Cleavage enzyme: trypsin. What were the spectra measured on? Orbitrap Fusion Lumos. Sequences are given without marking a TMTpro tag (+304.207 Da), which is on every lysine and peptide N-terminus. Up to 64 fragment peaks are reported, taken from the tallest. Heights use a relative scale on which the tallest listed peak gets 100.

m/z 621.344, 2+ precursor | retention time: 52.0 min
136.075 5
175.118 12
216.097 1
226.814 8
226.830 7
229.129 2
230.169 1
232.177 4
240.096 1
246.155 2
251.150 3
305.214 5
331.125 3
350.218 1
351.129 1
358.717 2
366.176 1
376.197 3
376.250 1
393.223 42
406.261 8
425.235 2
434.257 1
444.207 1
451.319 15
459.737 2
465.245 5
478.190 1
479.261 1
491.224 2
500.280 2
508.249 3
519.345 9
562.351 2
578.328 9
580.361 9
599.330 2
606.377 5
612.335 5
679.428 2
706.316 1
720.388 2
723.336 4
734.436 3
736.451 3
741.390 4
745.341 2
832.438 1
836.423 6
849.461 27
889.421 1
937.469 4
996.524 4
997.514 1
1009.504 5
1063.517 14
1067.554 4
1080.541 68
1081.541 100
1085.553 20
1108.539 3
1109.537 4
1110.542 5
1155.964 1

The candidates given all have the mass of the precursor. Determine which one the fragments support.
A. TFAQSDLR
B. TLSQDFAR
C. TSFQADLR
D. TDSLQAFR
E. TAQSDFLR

Select B (TLSQDFAR). b and y ions matched to peaks: 4 for A, 12 for B, 4 for C, 6 for D and 4 for E.

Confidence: 99%
Explained peaks: y3 = 393.223; b5 = 849.461; y1 = 175.118; b2 = 519.345; b1 = 406.261; y7 = 836.423; intact tag = 305.214; precursor-H2O²⁺ = 612.335; b3 = 606.377; y6 = 723.336; b6 = 996.524; SQD internal = 331.125; y3-NH3 = 376.197; b4 = 734.436; y4 = 508.249; y2-NH3 = 229.129; y4-NH3 = 491.224; y2 = 246.155; y6-NH3 = 706.316; SQDF internal = 478.190; LSQD internal = 444.207; b5-NH3 = 832.438